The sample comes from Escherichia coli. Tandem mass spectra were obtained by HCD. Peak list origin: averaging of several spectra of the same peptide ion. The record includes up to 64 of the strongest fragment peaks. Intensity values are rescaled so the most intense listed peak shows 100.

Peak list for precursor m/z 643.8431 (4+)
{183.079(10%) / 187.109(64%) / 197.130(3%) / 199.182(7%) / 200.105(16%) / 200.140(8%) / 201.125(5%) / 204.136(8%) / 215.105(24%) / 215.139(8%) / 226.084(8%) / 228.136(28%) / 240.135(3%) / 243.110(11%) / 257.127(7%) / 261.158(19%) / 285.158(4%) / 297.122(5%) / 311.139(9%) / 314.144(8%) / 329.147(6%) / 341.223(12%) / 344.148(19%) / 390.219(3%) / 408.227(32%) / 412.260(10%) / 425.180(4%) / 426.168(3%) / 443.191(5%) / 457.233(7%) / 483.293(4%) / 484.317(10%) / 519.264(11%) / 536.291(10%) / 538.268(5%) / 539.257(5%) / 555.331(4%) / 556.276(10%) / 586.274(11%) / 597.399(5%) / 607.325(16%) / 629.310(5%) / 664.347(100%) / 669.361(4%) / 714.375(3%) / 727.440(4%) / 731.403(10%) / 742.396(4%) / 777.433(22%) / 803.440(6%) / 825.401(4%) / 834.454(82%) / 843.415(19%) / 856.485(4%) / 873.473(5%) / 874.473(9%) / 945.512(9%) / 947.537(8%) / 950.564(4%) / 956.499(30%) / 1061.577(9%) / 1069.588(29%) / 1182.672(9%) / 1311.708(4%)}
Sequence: DVELEKELLIEAQN[Deamidated]LGLGAQFGGK, probable, 95%
Mods: deamidation on N14; Chemical formula: C114H186N28O39; Monoisotopic mass: 2571.3432 Da; From protein: Fumarate hydratase class I, aerobic (fumA, P0AC33); Protein positions: 269-292; Order taken from the database: D1-V2, A12-N14, G23-K24
Identified fragments: 187.11 a2; 200.11 internal AQ; 204.14 y2; 215.11 b2; 228.14 internal GLG; 257.13 internal GAQ; 261.16 y3; 311.14 internal EAQ-H2O; 329.15 internal EAQ; 341.22 internal LGLG; 344.15 b3; 390.22 y4-H2O; 408.23 y4; 457.23 b4; 484.32 internal KELL; 519.26 y5-NH3; 536.29 y5; 586.27 b5; 607.33 y6; 664.35 y7; 714.38 b6; 777.43 y8; 825.40 b7-H2O; 834.45 y9; 843.42 b7; 856.49 y17-H2O^2; 947.54 y10; 956.50 b8; 1069.59 b9; 1182.67 b10; 1311.71 b11